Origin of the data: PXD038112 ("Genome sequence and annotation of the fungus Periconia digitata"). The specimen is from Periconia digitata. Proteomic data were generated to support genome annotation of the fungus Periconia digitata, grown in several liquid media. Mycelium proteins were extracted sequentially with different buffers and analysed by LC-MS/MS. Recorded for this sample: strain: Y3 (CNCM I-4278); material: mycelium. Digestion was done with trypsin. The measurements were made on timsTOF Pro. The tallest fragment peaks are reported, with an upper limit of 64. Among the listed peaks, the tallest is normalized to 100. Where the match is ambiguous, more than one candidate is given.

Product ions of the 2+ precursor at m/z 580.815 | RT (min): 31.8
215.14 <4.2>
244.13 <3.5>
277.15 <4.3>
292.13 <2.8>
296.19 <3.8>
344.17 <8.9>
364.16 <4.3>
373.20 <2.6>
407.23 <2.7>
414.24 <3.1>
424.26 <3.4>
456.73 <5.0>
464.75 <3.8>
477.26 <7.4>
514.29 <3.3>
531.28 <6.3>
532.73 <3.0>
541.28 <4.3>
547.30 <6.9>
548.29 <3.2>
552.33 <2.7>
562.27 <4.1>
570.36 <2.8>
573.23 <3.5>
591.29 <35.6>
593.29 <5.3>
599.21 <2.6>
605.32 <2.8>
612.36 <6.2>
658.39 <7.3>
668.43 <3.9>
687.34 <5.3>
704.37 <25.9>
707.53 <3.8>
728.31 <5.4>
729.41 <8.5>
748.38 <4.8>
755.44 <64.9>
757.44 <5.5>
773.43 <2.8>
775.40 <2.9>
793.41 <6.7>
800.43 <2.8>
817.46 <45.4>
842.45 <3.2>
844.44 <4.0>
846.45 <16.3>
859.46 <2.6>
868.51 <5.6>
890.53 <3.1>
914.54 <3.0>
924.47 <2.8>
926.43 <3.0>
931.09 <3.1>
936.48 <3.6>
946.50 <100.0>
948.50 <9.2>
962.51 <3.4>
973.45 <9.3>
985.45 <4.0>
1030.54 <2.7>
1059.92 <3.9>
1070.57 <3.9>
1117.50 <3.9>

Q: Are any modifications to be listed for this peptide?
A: Yes, this peptide carries carbamidomethylation on C9.

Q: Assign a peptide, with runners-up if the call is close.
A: TLELLNIGC(cam)K
How sure: 99%

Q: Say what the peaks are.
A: b2 215.14, y6-NH3^2 344.17, y8-H2O^2 464.75, b5-H2O 552.33, y5 591.29, y6 704.37, y7-NH3 800.43, y7 817.46, y8 946.50

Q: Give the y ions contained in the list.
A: y5, y6, y7 and y8.

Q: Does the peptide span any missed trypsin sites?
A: Missed cleavages: none.

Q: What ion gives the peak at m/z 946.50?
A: Peak at m/z 946.50, assigned y8: the last 8 residues (ELLNIGCK), charge 1+.

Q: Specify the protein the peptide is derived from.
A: Phosphoglycerate mutase (PDIGIT_LOCUS12690, A0A9W4XSZ3), residues 71 to 80.